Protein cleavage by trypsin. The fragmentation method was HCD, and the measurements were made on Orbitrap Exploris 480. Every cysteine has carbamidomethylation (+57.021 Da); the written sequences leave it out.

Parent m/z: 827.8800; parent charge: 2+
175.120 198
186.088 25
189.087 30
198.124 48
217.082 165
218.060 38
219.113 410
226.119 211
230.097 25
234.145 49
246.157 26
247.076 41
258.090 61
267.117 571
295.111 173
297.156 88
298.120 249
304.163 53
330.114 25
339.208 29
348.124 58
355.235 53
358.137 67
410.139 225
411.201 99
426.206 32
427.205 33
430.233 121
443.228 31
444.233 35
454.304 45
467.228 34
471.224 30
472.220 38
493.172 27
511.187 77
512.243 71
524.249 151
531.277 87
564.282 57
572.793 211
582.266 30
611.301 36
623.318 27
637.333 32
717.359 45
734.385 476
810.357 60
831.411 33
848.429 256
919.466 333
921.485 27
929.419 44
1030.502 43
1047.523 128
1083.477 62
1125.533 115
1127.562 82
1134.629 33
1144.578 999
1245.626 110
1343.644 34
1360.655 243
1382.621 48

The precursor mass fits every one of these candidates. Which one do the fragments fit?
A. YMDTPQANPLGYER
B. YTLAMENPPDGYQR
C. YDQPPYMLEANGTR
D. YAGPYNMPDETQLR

The answer is A. How many b and y ions does each candidate match? 17 for A, 1 for B, 1 for C and 1 for D.

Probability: 99%
Interpreted peaks: y1 (175.120) | AN internal (186.088) | DT-28 internal (189.087) | PQ-28 internal (198.124) | DT internal (217.082) | PQ internal (226.119) | MD internal (247.076) | a2 (267.117) | b2 (295.111) | PQA internal (297.156) | y2 (304.163) | MDT-18 internal (330.114) | MDT internal (348.124) | b3 (410.139) | PQAN internal (411.201) | y3 (467.228) | b4-18 (493.172) | b4 (511.187) | y4 (524.249) | y10-17^2 (564.282) | y10^2 (572.793) | y11^2 (623.318) | y5 (637.333) | y6-17 (717.359) | y6 (734.385) | y7 (848.429) | y8 (919.466) | y9-17 (1030.502) | y9 (1047.523) | y10 (1144.578) | y11 (1245.626) | y12 (1360.655)